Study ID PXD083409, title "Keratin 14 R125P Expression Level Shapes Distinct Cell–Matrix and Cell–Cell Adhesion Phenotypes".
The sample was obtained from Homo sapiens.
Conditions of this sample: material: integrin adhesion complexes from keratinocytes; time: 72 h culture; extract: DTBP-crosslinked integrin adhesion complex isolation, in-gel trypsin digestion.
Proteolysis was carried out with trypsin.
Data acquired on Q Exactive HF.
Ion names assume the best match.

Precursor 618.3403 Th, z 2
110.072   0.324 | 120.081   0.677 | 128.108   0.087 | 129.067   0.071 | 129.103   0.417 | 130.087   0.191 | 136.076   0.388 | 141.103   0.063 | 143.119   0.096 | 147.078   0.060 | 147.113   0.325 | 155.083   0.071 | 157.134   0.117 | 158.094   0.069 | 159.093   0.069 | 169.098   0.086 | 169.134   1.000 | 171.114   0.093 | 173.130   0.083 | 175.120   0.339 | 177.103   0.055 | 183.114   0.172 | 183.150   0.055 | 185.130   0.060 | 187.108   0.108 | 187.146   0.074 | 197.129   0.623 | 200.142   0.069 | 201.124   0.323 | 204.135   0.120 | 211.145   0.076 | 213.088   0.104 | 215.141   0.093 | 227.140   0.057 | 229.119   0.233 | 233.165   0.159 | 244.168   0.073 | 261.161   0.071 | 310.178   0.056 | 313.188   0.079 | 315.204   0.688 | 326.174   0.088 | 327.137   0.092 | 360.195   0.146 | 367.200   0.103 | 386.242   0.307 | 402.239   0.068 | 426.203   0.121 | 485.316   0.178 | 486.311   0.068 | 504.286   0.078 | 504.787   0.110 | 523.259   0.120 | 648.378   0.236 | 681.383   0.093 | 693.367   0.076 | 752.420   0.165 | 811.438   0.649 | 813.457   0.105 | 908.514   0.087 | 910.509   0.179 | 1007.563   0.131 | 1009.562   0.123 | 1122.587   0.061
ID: unknown